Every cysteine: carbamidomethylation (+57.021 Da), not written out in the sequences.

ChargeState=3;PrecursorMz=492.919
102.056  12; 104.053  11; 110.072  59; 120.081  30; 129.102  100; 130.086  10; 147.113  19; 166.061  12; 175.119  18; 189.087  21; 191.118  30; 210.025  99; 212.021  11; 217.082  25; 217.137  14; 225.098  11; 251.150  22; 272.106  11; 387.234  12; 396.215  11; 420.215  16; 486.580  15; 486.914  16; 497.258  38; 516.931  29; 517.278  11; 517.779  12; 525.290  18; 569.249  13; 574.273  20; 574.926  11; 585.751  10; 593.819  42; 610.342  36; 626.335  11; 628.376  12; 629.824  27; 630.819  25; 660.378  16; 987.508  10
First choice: AFSHSSHLIGHQR, probability 90%
Mods: none; Monoisotopic mass: 1475.7382 Da; Protein match: Zinc finger protein with KRAB and SCAN domains 8 (ZKSCAN8, Q15776); Protein's organism: Homo sapiens
Explained peaks: 175.119 = y1; 497.258 = y4; 610.342 = y5; 517.779 = y9^2; 629.824 = y11^2; 420.215 = y11^3; 191.118 = a2; 486.914 = precursor-18^3; 110.072 = imm(H); 120.081 = imm(F)

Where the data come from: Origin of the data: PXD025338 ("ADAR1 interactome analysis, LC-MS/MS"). Sample species: Homo sapiens. The peptides result from digestion with trypsin. The mass spectrometer used was Q Exactive, with HCD as the fragmentation method.